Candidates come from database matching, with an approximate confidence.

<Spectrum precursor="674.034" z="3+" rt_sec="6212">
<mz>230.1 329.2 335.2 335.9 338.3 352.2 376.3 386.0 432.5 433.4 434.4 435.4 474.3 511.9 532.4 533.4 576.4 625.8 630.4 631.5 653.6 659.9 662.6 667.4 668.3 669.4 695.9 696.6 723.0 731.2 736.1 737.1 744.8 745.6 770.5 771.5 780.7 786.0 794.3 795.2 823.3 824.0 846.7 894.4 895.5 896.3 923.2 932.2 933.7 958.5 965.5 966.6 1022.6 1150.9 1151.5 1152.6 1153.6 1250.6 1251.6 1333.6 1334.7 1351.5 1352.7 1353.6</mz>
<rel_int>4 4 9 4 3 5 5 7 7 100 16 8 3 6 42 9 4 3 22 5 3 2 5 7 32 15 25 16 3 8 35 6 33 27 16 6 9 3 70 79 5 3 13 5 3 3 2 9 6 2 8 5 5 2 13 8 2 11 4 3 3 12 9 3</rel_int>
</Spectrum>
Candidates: {"(+229.16)-VWDYTAGEVTHVGK(+229.16)": 0.99}
Explained intensity: 68%
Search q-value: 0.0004
Protein's organism: Sparus aurata
Residues whose order the peaks leave open: W2-D3, Y4-T5
Assigned peaks: 329.2 [b1], 335.2 [y4++], 376.3 [y1], 433.4 [y2], 434.4 [y2 isotope], 511.9 [b7++], 532.4 [y3], 533.4 [y3 isotope], 576.4 [b8++], 625.8 [b9++], 630.4 [b3], 631.5 [b3 isotope], 668.3 [parent-H2O+++], 669.4 [y4], 695.9 [y11++], 736.1 [b11-H2O++], 744.8 [b11++], 770.5 [y5], 771.5 [y5 isotope], 794.3 [b12++], 846.7 [y13++], 894.4 [b5], 895.5 [b5 isotope], 965.5 [b6], 966.6 [b6 isotope], 1022.6 [b7], 1151.5 [b8], 1152.6 [b8 isotope], 1250.6 [b9], 1251.6 [b9 isotope], 1351.5 [b10], 1352.7 [b10 isotope]

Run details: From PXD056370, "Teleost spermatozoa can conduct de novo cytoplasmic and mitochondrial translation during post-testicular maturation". Sample species: Sparus aurata. The peptides result from digestion with trypsin. The technique used to fragment the peptides was CID. Fragment tolerance: 0.5 m/z.